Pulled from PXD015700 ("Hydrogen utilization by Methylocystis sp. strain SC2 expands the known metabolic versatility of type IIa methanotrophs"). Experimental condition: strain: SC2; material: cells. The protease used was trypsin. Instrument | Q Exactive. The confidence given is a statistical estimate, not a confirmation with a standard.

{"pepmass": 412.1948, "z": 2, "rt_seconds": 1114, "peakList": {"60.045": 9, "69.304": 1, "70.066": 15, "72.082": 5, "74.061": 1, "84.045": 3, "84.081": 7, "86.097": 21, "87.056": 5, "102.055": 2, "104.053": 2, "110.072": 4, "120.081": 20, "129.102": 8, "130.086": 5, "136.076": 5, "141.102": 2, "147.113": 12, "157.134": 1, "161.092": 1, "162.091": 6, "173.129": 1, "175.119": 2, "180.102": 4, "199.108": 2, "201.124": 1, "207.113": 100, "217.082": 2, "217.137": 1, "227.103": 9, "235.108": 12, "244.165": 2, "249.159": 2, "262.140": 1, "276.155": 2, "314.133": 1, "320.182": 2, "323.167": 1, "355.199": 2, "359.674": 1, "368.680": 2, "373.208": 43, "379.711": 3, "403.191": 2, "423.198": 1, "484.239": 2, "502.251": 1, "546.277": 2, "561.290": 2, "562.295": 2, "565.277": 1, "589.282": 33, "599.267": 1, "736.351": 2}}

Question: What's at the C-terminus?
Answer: Residue: lysine (K).

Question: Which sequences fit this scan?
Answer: SFSEPEK
Estimated probability: 99%
Alternatives: nothing close

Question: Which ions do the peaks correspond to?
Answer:
60.045: a1
70.066: Imm-P
84.045: Imm-E-H2O
84.081: Imm-K-NH3
102.055: Imm-E
120.081: Imm-F
129.102: y1-H2O
130.086: y1-NH3
147.113: y1
199.108: EP-CO internal
207.113: a2
217.082: SE internal
227.103: EP internal
235.108: b2
276.155: y2
314.133: SEP internal
355.199: y3-H2O
359.674: y6-H2O^2
368.680: y6^2
373.208: y3
403.191: prec-H2O^2
484.239: y4-H2O
502.251: y4
589.282: y5
736.351: y6

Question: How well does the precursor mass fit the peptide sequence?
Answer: theoretical_mz=412.1953; error=-1.1 ppm.

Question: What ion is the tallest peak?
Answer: The signal at m/z 207.113 is annotated a2: the first 2 residues (SF), charge 1+, minus CO.

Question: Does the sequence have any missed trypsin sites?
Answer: No missed sites.

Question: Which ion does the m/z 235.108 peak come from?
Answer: m/z 235.108 = b2; the first 2 residues (SF), charge 1+.